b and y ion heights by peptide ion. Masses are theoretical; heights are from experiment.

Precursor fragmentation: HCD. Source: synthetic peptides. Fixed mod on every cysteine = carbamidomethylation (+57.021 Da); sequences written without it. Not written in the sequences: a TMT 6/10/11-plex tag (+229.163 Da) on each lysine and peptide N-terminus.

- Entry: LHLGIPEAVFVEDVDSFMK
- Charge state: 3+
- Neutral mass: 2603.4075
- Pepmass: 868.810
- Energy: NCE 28
m/z	relative abundance	ion
580.355	100	b9++
530.821	97	b8++
825.459	73	b13++
856.444	70	y5+
763.503	67	b5+
653.890	66	b10++
654.385	63	y3+
507.316	52	y2+
741.417	40	y4+
376.276	35	y1+
1199.582	34	y8+
1070.539	30	y7+
703.424	29	b11++
767.945	24	b12++
932.506	23	b15++
495.303	18	b7++
1159.704	18	b9+
955.512	17	y6+
976.022	14	b16++
1445.718	14	y10+
874.993	13	b14++
1298.650	12	y9+
650.419	10	b4+
1060.635	9	b8+
1306.772	8	b10+
382.255	7	b5++
989.598	6	b7+
593.397	5	b3+
480.313	4	b2+
1405.840	4	b11+
325.713	3	b4++
921.463	3	y14++
1544.787	3	y11+
430.781	2	b6++

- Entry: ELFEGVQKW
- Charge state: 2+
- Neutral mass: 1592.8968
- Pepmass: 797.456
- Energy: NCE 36
m/z	relative abundance	ion
359.213	100	b1+
472.297	58	b2+
748.408	36	b4+
805.429	36	b5+
562.355	34	y2+
619.365	32	b3+
846.503	32	y5+
690.414	29	y3+
904.498	25	b6+
695.411	24	b8++
1235.699	22	y8+
1122.615	21	y7+
1032.556	19	b7+
975.546	15	y6+
789.482	10	y4+
618.353	2	y8++

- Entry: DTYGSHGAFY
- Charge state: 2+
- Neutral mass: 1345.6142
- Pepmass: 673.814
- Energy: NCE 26
m/z	relative abundance	ion
509.743	100	b8++
474.225	59	b7++
583.277	49	b9++
753.362	16	b5+
445.714	14	b6++
890.421	8	b6+
329.150	4	y2+
594.267	4	y5+
666.330	4	b4+
1018.479	3	b8+
609.308	2	b3+
947.442	2	b7+
345.197	1	b1+